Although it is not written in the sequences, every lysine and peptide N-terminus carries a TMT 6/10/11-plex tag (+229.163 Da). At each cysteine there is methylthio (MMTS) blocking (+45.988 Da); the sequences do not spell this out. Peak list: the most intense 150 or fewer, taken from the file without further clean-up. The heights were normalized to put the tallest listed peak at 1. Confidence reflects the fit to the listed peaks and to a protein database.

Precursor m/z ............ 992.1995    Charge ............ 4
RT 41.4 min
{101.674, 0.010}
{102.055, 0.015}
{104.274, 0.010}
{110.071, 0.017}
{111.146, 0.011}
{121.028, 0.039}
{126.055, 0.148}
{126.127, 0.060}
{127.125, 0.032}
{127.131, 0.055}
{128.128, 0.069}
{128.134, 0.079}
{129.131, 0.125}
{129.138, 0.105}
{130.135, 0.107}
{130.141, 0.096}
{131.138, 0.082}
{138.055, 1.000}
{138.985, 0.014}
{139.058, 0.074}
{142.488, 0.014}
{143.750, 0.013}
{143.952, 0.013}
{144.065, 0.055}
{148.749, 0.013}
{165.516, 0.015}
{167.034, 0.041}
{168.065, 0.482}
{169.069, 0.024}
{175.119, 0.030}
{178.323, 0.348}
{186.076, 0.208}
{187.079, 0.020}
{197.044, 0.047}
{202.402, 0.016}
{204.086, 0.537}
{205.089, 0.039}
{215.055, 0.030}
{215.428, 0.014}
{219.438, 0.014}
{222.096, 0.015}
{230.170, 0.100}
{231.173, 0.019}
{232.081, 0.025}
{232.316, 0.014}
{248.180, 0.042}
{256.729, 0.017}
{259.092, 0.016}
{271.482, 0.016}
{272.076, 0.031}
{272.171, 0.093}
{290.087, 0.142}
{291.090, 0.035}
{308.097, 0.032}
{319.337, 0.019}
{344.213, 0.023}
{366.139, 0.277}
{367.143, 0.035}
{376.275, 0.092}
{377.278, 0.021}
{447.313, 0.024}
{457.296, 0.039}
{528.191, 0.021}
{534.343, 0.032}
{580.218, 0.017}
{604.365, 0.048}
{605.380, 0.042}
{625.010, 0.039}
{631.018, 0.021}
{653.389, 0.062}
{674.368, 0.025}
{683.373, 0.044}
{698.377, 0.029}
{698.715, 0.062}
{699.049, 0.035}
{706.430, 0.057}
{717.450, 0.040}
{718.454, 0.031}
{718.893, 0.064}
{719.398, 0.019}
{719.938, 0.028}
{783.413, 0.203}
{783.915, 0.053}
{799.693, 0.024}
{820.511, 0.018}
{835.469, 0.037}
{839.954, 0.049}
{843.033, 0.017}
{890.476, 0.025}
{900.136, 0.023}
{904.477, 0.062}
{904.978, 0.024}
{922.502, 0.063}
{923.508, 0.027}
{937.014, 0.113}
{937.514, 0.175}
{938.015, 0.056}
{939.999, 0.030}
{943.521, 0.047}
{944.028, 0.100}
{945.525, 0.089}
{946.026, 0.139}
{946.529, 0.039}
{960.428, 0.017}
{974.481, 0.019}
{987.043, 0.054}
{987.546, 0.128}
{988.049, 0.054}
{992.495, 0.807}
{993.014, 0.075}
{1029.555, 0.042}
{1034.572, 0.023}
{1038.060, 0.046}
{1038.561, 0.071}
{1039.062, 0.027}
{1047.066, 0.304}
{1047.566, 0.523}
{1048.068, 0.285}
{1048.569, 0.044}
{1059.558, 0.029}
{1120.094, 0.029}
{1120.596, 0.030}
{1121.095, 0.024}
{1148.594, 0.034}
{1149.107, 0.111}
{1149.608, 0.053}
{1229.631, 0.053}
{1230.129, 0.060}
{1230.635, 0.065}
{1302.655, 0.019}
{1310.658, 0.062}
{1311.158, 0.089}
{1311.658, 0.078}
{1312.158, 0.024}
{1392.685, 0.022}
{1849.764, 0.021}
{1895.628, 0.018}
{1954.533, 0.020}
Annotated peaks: 102.055 imm. E, 110.071 imm. H, 126.127 tag reporter, 127.125 tag reporter, 127.131 tag reporter, 128.128 tag reporter, 128.134 tag reporter, 129.131 tag reporter, 129.138 tag reporter, 130.135 tag reporter, 130.141 tag reporter, 131.138 tag reporter, 138.055 HexNAc fragment oxonium, 139.058 HexNAc fragment oxonium isotope, 144.065 HexNAc fragment oxonium, 168.065 HexNAc-2H2O oxonium, 169.069 HexNAc-2H2O oxonium isotope, 186.076 HexNAc-H2O oxonium, 187.079 HexNAc-H2O oxonium isotope, 204.086 HexNAc oxonium, 205.089 HexNAc oxonium isotope, 230.170 cleaved tag, 231.173 cleaved tag isotope, 290.087 NeuGc-H2O oxonium, 291.090 NeuGc-H2O oxonium isotope, 308.097 NeuGc oxonium, 344.213 b1, 366.139 HexHexNAc oxonium, 367.143 HexHexNAc oxonium isotope, 376.275 y1, 377.278 y1 isotope, 447.313 y2, 457.296 b2, 528.191 Hex2HexNAc oxonium, 534.343 y3, 604.365 b3, 605.380 y4, 698.377 Y1^3, 698.715 Y1^3 isotope, 699.049 Y1^3 2nd isotope, 706.430 y5, 717.450 b4, 718.454 b4 isotope, 835.469 y6, 922.502 y7, 923.508 y7 isotope, 945.525 Y0^2, 946.026 Y0^2 isotope, 946.529 Y0^2 2nd isotope, 1038.561 b7-NH3, 1047.066 Y1^2, 1047.566 Y1^2 isotope, 1048.068 Y1^2 2nd isotope, 1048.569 Y1^2 3rd isotope, 1059.558 y8, 1120.094 Y1+Fuc^2, 1120.596 Y1+Fuc^2 isotope, 1121.095 Y1+Fuc^2 2nd isotope, 1148.594 Y2^2, 1229.631 Y3^2, 1230.129 Y3^2 isotope, 1230.635 Y3^2 2nd isotope, 1310.658 Y4^2, 1311.158 Y4^2 isotope, 1311.658 Y4^2 2nd isotope, 1312.158 Y4^2 3rd isotope
Assignment: NLFLN[Glycan:HexNAc4Hex5Fuc1NeuGc1]HSETASAK
Posterior probability: 90%
Modifications: an N-glycan of composition HexNAc4Hex5Fuc1NeuGc1 on N5; Molecular formula: C157[13C]8H267N25[15N]2O83; Calculated mass: 3964.7711 Da; Precursor mass error: -0.6 ppm; From protein: Haptoglobin (Hp, Q61646); Precursor neutral mass: 3964.769 Da; Order not fixed by the main ion series: none

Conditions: Source organism: Mus musculus. Conditions of this sample: strain: C57BL/6J; material: quadriceps muscle; extract: TiO2 phosphopeptide enrichment (acetyl-lysine flow-through); sex: female; mixed groups: young, aged, aged + Corylin, pooled reference. The sample was digested using trypsin. Measurements were performed with Orbitrap Fusion Lumos as the instrument.